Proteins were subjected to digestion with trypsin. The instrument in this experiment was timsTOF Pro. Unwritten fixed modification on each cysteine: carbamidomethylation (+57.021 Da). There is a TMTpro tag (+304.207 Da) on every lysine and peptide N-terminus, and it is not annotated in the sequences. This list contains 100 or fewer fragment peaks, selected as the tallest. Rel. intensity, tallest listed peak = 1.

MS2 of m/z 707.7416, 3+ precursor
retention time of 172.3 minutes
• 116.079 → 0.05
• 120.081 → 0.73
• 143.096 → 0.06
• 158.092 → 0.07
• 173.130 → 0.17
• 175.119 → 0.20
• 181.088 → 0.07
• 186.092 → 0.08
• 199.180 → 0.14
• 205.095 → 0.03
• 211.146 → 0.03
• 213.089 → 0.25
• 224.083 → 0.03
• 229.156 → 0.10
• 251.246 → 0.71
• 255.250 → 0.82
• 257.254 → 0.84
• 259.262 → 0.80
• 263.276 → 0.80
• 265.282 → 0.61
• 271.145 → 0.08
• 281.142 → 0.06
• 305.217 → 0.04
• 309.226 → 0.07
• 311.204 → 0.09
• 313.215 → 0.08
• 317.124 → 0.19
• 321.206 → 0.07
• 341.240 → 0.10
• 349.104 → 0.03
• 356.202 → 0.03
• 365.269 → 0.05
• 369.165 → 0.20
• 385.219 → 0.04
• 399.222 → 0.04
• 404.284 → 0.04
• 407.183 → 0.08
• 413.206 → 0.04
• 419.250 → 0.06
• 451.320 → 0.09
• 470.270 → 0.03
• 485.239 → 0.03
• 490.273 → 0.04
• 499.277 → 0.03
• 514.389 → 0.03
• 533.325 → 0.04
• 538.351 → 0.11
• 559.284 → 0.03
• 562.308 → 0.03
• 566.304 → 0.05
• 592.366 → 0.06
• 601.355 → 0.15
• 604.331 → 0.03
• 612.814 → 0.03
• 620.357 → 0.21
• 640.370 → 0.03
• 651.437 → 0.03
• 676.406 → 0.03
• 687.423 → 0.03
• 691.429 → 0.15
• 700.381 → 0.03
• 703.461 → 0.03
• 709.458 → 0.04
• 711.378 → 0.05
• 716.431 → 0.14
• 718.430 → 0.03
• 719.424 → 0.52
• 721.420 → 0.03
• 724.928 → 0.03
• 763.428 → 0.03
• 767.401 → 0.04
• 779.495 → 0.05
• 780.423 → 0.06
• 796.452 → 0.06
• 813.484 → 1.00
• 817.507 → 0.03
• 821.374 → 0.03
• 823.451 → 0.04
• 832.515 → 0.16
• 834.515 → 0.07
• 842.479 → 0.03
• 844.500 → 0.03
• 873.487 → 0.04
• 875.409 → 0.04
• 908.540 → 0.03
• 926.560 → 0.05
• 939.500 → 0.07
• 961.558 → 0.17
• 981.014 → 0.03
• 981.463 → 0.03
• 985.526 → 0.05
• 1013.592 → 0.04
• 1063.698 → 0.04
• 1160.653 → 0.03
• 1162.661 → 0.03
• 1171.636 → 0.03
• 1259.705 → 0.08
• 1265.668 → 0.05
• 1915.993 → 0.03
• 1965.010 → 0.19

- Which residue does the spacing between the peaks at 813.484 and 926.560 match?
  Spacing 113.076 -> leucine or isoleucine (L/I), residue mass 113.084.

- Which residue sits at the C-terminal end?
  Residue: arginine (R).

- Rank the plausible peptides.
  LDSVIEFSIPDSLLIR
Confidence: secure
Other possibilities: none

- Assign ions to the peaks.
  175.119	y1+
716.431	y6+
813.484	y7+
926.560	y8+
1013.592	y9+
1160.653	y10+
533.325	b2+
620.357	b3+
719.424	b4+
832.515	b5+
961.558	b6+
158.092	y1-NH3+
796.452	y7-NH3+
592.366	a3+
691.429	a4+
413.206	int. SIPD
120.081	Imm-F
305.217	cleaved tag